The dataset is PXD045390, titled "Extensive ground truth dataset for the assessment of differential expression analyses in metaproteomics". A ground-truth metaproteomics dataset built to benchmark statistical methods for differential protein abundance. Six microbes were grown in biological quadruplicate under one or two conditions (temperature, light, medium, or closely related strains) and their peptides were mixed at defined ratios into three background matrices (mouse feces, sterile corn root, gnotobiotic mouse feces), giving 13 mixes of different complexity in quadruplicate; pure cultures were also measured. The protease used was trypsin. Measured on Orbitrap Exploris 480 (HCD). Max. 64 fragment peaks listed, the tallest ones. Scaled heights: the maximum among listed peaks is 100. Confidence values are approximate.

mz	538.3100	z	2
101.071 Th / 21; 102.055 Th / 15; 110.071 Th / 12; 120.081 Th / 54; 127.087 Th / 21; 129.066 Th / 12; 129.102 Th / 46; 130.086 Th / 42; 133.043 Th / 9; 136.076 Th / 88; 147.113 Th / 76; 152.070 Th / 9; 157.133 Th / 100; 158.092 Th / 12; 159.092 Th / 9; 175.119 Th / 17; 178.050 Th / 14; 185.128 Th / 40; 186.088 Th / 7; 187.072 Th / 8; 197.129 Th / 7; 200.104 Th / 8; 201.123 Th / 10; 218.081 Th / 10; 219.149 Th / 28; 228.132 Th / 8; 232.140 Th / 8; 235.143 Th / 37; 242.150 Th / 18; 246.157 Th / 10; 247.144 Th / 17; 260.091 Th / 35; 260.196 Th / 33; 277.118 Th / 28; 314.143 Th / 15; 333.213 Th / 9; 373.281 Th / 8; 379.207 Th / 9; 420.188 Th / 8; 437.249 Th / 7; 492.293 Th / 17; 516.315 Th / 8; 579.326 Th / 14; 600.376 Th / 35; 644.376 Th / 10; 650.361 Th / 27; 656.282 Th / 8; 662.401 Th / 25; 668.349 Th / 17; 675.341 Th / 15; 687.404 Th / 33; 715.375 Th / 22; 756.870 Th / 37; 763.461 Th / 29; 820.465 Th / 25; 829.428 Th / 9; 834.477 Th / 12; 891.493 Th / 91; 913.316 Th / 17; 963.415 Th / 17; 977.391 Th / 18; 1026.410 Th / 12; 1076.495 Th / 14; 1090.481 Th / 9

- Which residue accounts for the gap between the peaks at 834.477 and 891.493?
  The spacing of 57.016 matches glycine (G), whose residue mass is 57.021.

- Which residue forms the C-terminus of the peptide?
  Lysine, K.

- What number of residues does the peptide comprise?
  The peptide is 11 residues long.

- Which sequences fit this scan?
  1. ALGFSPAVVSK (confidence 0.99)

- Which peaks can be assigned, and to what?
  120.081 is imm(F), 129.102 is y1-H2O, 130.086 is y1-NH3, 147.113 is y1, 157.133 is a2, 185.128 is b2, 242.150 is b3, 333.213 is y3, 437.249 is y9-H2O²⁺, 600.376 is y6, 687.404 is y7, 834.477 is y8, 891.493 is y9
Probable second peptide in the scan: AGEGTGILFGR [z=2] - 129.066 is b2, 175.119 is y1, 232.140 is y2, 379.207 is y3, 492.293 is y4, 662.401 is y6, 820.465 is y8